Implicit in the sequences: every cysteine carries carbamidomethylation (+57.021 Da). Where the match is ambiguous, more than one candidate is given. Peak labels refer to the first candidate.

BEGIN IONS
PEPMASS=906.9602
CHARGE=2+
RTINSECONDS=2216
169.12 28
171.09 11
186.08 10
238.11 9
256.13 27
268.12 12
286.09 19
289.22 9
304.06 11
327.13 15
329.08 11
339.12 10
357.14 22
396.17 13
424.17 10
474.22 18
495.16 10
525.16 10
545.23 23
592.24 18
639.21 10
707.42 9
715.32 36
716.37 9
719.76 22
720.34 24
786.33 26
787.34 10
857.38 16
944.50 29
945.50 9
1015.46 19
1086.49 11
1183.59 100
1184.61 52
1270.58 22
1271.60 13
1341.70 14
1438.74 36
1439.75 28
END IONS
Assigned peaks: 289.22 y3 +AAK, 474.22 y5 +GQ, 545.23 y6 +A, 715.32 y8 +GL, 786.33 y9 +A, 857.38 y10 +A, 944.50 y11 +S, 1015.46 y12 +A, 1086.49 y13 +A, 1183.59 y14 +P, 592.24 y14++, 1270.58 y15 +S, 1341.70 y16 +A, 1438.74 y17 +P, 720.34 y17++, 304.06 b3 +Q[+0.9840]SS, 286.09 b3-H2O, 357.14 b4-H2O, 525.16 b6-H2O, 716.37 y8 isotope, 787.34 y9 isotope, 945.50 y11 isotope, 1184.61 y14 isotope, 1271.60 y15 isotope, 1439.75 y17 isotope
Suggested sequence: Q[+0.9840]SSAPASPAASAAGLAGQAAK, confident
Mods: deamidation on Q1 | Molecular formula: C75H125N23O29 | Precursor mass error: +2.5 ppm | Explained intensity: 74% | Bonds covered: 14 of 20 | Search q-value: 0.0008

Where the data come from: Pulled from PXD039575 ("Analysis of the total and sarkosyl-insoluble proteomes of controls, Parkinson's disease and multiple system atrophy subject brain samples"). organism=Homo sapiens. Digestion of the proteins employed trypsin. The measurements used Orbitrap Fusion Lumos as the mass spectrometer and HCD for fragmentation. The fragment scans are low resolution (about ±0.5 m/z).